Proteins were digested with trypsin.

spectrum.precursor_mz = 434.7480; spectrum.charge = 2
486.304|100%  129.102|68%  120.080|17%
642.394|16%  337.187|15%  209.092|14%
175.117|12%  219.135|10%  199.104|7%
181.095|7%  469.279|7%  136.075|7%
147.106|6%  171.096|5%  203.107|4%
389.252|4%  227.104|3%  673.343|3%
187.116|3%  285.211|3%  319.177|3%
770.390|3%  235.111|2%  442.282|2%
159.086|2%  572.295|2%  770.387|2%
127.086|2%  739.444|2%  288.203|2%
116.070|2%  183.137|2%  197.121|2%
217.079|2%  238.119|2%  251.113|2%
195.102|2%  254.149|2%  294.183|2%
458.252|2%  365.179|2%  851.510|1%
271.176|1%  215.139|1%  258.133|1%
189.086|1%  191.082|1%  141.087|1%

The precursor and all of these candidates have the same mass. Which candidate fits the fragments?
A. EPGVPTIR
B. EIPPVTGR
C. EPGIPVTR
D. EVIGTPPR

It is A, EPGVPTIR. Matched b and y ions stand at 7 for A, 2 for B, 4 for C and 2 for D.

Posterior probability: 99%
Peak assignments:
mz,ion
175.117,y1
288.203,y2
389.252,y3
486.304,y4
642.394,y6
739.444,y7
227.104,b2
271.176,y2-NH3
469.279,y4-NH3
209.092,b2-H2O
365.179,b4-H2O
199.104,a2
215.139,int. TI
254.149,int. PGV